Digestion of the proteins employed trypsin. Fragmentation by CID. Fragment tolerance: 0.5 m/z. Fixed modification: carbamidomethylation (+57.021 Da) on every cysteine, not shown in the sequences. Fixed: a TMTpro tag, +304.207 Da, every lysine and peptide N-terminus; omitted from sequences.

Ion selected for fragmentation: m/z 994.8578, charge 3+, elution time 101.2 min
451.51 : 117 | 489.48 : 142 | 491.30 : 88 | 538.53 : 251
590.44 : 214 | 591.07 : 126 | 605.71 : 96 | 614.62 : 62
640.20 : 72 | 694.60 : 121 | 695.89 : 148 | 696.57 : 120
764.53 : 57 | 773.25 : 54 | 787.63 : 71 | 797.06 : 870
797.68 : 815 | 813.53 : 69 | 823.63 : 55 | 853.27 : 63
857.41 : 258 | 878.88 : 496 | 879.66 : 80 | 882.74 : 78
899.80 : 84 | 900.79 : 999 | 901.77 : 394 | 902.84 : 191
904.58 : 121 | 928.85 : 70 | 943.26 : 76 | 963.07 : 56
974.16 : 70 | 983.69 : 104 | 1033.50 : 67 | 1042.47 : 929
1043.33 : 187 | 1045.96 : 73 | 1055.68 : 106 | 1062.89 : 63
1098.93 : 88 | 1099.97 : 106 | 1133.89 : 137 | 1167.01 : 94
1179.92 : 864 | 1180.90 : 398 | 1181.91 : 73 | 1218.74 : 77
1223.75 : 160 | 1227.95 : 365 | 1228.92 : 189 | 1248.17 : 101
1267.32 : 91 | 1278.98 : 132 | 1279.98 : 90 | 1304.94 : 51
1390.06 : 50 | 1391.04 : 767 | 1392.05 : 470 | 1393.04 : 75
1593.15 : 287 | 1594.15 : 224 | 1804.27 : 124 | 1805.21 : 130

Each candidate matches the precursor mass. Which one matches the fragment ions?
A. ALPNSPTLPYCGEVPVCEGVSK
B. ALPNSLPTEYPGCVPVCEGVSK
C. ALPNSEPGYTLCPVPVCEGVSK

It is B, ALPNSLPTEYPGCVPVCEGVSK.

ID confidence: almost certain
What each peak is:
| m/z | ion |
|---|---|
| 451.51 | y1 |
| 489.48 | b2 |
| 538.53 | y2 |
| 614.62 | b9 2+ |
| 640.20 | y9 2+ |
| 694.60 | y4 |
| 773.25 | b12 2+ |
| 787.63 | b5 |
| 797.06 | y12 2+ |
| 823.63 | y5 |
| 853.27 | b13 2+ |
| 878.88 | y13 2+ |
| 882.74 | b6-H2O |
| 900.79 | b6 |
| 901.77 | b6 13C |
| 943.26 | y14 2+ |
| 983.69 | y6 |
| 1042.47 | y16 2+ |
| 1098.93 | b8 or y17 2+ |
| 1179.92 | y8 |
| 1180.90 | y8 13C |
| 1227.95 | b9 |
| 1228.92 | b9 13C |
| 1278.98 | y9 |
| 1279.98 | y9 13C |
| 1391.04 | b10 |
| 1392.05 | b10 13C |
| 1593.15 | y12 |
| 1594.15 | y12 13C |
| 1804.27 | b14 |
| 1805.21 | b14 13C |